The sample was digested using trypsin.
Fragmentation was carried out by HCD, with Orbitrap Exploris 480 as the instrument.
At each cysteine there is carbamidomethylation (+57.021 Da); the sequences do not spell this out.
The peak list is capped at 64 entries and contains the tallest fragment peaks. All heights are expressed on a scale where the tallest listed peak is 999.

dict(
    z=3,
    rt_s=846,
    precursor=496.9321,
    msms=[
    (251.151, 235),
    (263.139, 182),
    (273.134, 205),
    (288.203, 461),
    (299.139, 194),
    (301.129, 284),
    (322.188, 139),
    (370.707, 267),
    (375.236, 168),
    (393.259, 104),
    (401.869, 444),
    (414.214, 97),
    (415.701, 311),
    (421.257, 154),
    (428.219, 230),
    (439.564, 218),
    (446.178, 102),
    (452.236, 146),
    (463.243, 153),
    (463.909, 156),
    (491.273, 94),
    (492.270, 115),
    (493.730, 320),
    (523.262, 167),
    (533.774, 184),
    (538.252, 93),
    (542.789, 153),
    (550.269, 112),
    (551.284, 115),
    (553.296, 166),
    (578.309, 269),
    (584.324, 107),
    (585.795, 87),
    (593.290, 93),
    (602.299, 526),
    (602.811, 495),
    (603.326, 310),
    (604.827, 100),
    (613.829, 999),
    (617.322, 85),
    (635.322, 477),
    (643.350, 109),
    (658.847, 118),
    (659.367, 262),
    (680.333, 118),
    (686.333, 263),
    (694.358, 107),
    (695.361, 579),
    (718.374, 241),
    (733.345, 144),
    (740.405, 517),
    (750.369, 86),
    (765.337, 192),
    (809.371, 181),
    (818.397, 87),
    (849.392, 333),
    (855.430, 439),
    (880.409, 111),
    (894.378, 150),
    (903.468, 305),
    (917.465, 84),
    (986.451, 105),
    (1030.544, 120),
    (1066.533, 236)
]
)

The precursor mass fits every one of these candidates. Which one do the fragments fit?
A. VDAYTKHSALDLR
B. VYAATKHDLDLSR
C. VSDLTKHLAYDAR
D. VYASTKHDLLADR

Result: B, VYAATKHDLDLSR. Looking at matched b and y ions, we get 2 for A, 10 for B, 1 for C and 4 for D.

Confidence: high, 99%
Peak annotations: 613.83 [y11^2] | 695.36 [y12^2] | 855.43 [y7] | 578.31 [y10^2] | 718.37 [y6] | 428.22 [y7^2] | 263.14 [b2] | 375.24 [y3] | 463.91 [y12^3] | 542.79 [y9^2] | 492.27 [y8^2] | 604.83 [y11-H2O^2] | 617.32 [b6-NH3]
Another precursor seems to contribute: VAIHYYPPRGDAK [z=3] - 421.26 [b4] | 643.35 [y6] | 740.41 [y7] | 903.47 [y8] | 1066.53 [y9]